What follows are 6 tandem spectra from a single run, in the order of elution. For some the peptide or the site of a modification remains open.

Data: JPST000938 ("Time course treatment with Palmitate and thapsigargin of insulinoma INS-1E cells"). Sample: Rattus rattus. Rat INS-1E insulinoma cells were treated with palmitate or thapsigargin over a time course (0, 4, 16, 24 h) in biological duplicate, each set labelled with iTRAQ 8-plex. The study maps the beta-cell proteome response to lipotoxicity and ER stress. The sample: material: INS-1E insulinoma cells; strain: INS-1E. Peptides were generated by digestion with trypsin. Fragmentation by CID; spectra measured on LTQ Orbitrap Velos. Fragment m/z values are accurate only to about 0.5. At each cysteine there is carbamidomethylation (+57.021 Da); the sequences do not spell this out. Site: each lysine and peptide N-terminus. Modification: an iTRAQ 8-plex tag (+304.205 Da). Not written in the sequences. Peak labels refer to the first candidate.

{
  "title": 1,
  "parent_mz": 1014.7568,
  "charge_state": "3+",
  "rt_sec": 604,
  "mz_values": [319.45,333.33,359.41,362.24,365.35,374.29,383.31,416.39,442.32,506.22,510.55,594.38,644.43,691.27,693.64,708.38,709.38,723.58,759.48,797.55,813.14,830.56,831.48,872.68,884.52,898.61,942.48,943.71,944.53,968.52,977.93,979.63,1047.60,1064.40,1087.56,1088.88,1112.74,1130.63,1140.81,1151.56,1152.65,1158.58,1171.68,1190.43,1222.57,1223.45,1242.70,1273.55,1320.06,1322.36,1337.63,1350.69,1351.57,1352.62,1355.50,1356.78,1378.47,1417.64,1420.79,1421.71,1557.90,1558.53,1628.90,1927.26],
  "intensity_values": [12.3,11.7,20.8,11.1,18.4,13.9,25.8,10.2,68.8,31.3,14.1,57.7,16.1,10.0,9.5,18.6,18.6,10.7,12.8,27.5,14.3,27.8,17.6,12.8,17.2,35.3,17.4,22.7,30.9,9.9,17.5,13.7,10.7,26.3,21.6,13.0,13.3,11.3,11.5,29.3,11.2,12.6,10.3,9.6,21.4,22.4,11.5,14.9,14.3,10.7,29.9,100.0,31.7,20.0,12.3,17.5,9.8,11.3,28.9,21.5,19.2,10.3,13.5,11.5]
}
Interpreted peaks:
359.41	y3
506.22	y4
708.38	y6
1064.40	y10
1151.56	y11
1222.57	y12
1337.63	y13
709.38	y21^3
884.52	y26^3
594.38	b3
830.56	b5
1350.69	b11
691.27	y6-NH3
1273.55	y25-H2O^2
1130.63	b9-H2O
831.48	b5 iso1
1152.65	y11 iso1
1351.57	b11 iso1
Assignment: SSDVHSSGSSDAHM[Oxidation]DASGPSDSDM[Oxidation]PSR, 99%
PTMs: oxidation on M14 and oxidation on M24

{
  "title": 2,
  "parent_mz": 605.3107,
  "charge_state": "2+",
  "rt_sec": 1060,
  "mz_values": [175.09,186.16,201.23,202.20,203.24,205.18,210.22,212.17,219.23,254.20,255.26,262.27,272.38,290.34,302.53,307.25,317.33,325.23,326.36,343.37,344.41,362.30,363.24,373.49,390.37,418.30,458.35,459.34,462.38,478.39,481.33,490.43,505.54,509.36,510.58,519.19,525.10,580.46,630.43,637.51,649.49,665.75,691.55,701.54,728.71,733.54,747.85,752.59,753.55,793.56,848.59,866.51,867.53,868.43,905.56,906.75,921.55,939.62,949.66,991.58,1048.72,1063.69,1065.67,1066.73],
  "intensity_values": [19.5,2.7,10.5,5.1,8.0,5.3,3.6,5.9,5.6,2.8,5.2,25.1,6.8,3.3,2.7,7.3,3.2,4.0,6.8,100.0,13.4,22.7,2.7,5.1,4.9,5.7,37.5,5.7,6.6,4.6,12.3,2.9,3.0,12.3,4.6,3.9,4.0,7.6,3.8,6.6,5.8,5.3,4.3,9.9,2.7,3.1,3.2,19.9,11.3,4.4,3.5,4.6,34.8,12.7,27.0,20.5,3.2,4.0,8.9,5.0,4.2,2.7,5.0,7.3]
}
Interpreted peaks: none made
Assignment: unidentified

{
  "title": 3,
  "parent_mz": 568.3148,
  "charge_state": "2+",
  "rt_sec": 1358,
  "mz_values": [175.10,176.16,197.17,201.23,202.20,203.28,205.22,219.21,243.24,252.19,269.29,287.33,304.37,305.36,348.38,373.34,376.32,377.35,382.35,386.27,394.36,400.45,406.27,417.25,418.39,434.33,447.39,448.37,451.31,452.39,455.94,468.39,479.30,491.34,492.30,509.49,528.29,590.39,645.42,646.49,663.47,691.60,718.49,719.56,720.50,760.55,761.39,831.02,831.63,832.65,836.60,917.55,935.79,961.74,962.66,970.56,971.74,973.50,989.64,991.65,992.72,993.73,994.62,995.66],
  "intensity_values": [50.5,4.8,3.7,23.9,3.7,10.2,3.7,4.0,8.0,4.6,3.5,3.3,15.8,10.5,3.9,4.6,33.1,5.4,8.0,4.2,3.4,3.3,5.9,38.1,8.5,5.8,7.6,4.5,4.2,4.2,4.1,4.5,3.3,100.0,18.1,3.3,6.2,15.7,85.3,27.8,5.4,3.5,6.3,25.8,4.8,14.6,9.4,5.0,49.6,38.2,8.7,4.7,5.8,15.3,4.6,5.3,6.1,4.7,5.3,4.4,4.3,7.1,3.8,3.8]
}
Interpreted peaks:
175.10	y1
304.37	y2
417.25	y3
645.42	y5
760.55	y6
376.32	b1
491.34	b2
590.39	b3
719.56	b4
961.74	b6
528.29	y4-H2O
348.38	a1
377.35	b1 iso1
418.39	y3 iso1
492.30	b2 iso1
646.49	y5 iso1
720.50	b4 iso1
761.39	y6 iso1
962.66	b6 iso1
Assignment: ADVELER, 99%
PTMs: only the fixed ones

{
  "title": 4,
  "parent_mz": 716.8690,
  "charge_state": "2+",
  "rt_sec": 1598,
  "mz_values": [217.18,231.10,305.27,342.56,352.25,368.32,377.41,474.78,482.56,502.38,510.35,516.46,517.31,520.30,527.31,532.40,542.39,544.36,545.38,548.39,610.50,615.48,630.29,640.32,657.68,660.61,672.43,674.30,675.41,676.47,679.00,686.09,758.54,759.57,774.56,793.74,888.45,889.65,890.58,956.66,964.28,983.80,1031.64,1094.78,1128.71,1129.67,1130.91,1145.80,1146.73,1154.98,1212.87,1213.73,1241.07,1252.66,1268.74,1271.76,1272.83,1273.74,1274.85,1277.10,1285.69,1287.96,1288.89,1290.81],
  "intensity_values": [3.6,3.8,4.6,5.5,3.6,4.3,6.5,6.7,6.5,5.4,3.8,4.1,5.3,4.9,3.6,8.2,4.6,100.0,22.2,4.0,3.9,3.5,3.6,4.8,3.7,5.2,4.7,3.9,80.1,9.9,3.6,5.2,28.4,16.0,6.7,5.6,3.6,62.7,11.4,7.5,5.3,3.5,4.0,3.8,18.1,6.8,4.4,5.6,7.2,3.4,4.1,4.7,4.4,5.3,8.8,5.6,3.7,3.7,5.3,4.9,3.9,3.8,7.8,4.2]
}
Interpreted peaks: none made
Assignment: no confident match

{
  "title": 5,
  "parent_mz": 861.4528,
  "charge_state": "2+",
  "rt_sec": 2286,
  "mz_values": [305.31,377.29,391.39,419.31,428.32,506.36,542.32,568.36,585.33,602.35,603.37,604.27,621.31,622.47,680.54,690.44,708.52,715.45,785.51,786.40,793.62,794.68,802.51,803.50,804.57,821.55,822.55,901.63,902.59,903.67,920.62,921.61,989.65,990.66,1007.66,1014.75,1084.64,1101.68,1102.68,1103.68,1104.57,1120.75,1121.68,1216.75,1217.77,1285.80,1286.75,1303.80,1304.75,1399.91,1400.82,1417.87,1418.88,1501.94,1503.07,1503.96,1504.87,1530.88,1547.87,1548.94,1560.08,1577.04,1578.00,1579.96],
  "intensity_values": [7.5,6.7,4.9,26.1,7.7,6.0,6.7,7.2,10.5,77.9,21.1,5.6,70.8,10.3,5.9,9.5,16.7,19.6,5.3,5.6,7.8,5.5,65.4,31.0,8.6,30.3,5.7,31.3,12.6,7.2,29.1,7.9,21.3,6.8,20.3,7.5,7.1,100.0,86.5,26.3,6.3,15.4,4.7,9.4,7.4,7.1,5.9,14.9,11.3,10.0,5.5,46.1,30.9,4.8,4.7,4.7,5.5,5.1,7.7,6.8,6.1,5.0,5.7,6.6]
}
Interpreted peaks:
377.29	y3
602.35	y5
715.45	y6
802.51	y7
901.63	y8
1014.75	y9
1101.68	y10
1216.75	y11
1303.80	y12
419.31	b1
506.36	b2
621.31	b3
708.52	b4
821.55	b5
920.62	b6
1007.66	b7
1120.75	b8
1217.77	b9
1547.87	b12
585.33	y5-NH3
785.51	y7-NH3
1084.64	y10-NH3
1285.80	y12-H2O
690.44	b4-H2O
989.65	b7-H2O
1530.88	b12-NH3
391.39	a1
680.54	a4
793.62	a5
622.47	b3 iso1
803.50	y7 iso1
822.55	b5 iso1
921.61	b6 iso1
1102.68	y10 iso1
1121.68	b8 iso1
1304.75	y12 iso1
1548.94	b12 iso1
Assignment: NSDSIVSLPQSDR, 99%
PTMs: only the fixed ones

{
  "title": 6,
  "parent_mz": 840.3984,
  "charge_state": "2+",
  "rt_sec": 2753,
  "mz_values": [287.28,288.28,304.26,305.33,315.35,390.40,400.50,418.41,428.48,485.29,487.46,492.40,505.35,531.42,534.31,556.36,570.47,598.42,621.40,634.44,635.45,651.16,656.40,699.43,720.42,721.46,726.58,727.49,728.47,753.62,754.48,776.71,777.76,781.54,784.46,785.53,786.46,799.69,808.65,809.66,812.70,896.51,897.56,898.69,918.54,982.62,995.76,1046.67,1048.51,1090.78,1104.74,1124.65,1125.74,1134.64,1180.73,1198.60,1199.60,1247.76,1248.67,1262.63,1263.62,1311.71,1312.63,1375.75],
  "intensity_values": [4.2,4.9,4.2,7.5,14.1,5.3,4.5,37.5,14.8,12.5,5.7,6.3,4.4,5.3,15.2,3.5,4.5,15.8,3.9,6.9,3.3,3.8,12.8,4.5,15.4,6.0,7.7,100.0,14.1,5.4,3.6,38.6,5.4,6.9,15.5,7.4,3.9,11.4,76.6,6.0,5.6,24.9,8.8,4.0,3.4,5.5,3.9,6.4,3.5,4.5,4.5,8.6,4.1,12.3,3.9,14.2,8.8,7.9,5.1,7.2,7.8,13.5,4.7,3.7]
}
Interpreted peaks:
556.36	y4
784.46	y6
1046.67	y8
1262.63	y10
418.41	b1
505.35	b2
634.44	b3
781.54	b4
896.51	b5
995.76	b6
1124.65	b7
304.26	y2-H2O
305.33	y2-NH3
487.46	b2-H2O
390.40	a1
753.62	a4
635.45	b3 iso1
785.53	y6 iso1
897.56	b5 iso1
1125.74	b7 iso1
Assignment: LSEFDVEM[Oxidation]SM[Oxidation]R, 99%
PTMs: oxidation on M8 and oxidation on M10